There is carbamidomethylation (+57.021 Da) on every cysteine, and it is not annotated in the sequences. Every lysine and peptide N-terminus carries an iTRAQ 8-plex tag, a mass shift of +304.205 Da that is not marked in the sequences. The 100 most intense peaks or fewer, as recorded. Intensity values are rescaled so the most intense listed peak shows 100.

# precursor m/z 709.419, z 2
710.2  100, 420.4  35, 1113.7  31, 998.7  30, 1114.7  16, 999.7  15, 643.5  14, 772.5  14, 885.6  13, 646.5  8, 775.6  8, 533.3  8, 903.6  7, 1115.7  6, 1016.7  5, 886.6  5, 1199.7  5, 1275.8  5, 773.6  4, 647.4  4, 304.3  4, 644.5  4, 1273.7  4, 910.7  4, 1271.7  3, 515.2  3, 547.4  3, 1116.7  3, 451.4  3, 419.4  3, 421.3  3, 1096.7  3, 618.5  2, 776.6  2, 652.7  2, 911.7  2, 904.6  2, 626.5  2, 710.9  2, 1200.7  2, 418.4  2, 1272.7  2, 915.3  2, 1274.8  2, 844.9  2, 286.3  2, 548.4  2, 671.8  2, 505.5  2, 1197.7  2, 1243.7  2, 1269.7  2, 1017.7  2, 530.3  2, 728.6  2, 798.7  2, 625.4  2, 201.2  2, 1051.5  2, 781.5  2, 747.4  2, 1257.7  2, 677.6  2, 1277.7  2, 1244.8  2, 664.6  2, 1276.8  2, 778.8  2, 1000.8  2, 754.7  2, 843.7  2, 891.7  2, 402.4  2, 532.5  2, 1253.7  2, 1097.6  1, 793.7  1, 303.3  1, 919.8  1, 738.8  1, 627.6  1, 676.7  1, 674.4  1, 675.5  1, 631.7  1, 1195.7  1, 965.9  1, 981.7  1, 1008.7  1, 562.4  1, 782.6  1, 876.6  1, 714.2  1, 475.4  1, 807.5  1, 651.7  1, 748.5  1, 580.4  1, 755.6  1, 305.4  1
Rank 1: DLLEQLVQR [99%]
Modified residues: only the fixed ones | Calculated monoisotopic mass: 1416.8243 Da | Intensity explained: 37% | Cleavages seen: 7 of 8 | Neutral mass: 1416.823 Da
Fragment annotation: 286.3: y2-NH3; 303.3: y2; 402.4: y3; 420.4: b1; 421.3: b1 13C; 505.5: a2; 533.3: b2; 618.5: a3; 625.4: y5-H2O; 626.5: y5-NH3; 643.5: y5; 644.5: y5 13C; 646.5: b3; 647.4: b3 13C; 772.5: y6; 773.6: y6 13C; 775.6: b4; 776.6: b4 13C; 885.6: y7; 903.6: b5; 904.6: b5 13C; 981.7: y8-NH3; 998.7: y8; 1016.7: b6; 1017.7: b6 13C

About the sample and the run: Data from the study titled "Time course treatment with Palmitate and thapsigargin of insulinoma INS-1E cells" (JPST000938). Sample from Rattus rattus. Experimental condition: material: INS-1E insulinoma cells; strain: INS-1E. Digested with trypsin. Data were collected with CID fragmentation on LTQ Orbitrap Velos. Fragments were measured at unit resolution, so match them within 0.5 m/z.